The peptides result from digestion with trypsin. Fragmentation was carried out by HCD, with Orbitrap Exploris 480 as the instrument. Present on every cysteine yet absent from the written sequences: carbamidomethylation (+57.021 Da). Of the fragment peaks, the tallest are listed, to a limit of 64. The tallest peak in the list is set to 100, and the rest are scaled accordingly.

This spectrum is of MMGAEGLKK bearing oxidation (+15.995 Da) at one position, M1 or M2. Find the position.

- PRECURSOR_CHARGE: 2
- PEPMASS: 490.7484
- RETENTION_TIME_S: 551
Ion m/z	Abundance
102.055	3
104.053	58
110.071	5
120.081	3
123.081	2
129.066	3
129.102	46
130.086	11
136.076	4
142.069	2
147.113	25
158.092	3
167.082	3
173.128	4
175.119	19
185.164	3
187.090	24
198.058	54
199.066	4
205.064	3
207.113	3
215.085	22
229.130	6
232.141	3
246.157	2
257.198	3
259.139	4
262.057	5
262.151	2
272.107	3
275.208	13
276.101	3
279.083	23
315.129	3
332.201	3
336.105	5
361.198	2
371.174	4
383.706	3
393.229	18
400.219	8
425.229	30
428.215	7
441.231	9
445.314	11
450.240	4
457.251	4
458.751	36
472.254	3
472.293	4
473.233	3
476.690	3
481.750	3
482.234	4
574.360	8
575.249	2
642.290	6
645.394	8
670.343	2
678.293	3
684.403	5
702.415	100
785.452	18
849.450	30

It sits on M2: MM[+15.9949]GAEGLKK. Looking at y8++ at 425.229 and y8 at 849.450, the match is with M2, not with M1.

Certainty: near certain, 99%
Annotation: 702.42 [y7], 104.05 [Imm-M], 129.10 [y1-H2O], 458.75 [precursor-CH4SO++], 425.23 [y8++], 849.45 [y8], 147.11 [y1], 279.08 [b2], 215.09 [b2-CH4SO], 785.45 [y8-CH4SO], 393.23 [y8-CH4SO++], 275.21 [y2], 130.09 [y1-NH3], 445.31 [y4], 574.36 [y5], 645.39 [y6], 642.29 [b7-CH4SO], 336.11 [b3], 684.40 [y7-H2O], 482.23 [precursor-NH3++], 129.07 [int(GA)], 315.13 [int(GAEG)], 276.10 [int(M[+15.9949]GA)], 102.06 [Imm-E], 205.06 [int(M[+15.9949]G)], 272.11 [b3-CH4SO], 257.20 [y2-H2O]